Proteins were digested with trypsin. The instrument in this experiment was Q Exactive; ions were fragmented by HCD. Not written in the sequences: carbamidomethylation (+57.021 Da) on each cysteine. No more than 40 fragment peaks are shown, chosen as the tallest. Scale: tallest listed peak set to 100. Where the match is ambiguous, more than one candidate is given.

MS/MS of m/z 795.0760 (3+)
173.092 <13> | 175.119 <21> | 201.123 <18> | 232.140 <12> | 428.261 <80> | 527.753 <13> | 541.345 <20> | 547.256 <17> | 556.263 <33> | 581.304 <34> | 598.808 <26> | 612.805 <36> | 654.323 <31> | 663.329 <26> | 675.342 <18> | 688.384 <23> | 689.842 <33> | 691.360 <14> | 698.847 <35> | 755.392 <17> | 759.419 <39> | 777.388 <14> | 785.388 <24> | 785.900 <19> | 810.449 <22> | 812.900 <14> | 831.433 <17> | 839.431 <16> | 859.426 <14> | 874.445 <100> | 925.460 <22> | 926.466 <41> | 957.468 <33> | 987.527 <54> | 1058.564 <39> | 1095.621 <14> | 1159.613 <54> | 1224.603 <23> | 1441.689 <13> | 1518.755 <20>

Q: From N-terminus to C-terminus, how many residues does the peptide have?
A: 22 amino acid residues.

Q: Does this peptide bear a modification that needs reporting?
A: Yes, the peptide carries oxidation on M7 and oxidation on M17.

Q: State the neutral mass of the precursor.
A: It comes to 2382.206 Da, via (m/z − 1.00728) × 3.

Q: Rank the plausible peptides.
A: KSVHEPM(ox)QTGITAIDAM(ox)IPVGR [99%]

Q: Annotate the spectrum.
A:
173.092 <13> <int(TA)> | 175.119 <21> <y1> | 201.123 <18> <n/a> | 232.140 <12> <y2> | 428.261 <80> <y4> | 527.753 <13> <b9++> | 541.345 <20> <y5> | 547.256 <17> <b10-H2O++> | 556.263 <33> <b10++> | 581.304 <34> <b5> | 598.808 <26> <n/a> | 612.805 <36> <b11++> | 654.323 <31> <b12-H2O++> | 663.329 <26> <b12++> | 675.342 <18> <n/a> | 688.384 <23> <y6> | 689.842 <33> <b13-H2O++> | 691.360 <14> <n/a> | 698.847 <35> <b13++> | 755.392 <17> <b14++> | 759.419 <39> <y7> | 777.388 <14> <n/a> | 785.388 <24> <n/a> | 785.900 <19> <n/a> | 810.449 <22> <y8-CH4SO> | 812.900 <14> <b15++> | 831.433 <17> <n/a> | 839.431 <16> <n/a> | 859.426 <14> <n/a> | 874.445 <100> <y8> | 925.460 <22> <n/a> | 926.466 <41> <n/a> | 957.468 <33> <y18-H2O++> | 987.527 <54> <y9> | 1058.564 <39> <y10> | 1095.621 <14> <y11-CH4SO> | 1159.613 <54> <y11> | 1224.603 <23> <b11> | 1441.689 <13> <n/a> | 1518.755 <20> <n/a>

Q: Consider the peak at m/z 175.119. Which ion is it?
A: m/z 175.119 is y1: the last residue (R), charge 1+.

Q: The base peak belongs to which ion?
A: The ion y8 accounts for m/z 874.445: the last 8 residues (DAMIPVGR), charge 1+.

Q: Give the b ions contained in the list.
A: b5, b9, b10, b11, b12, b13, b14 and b15.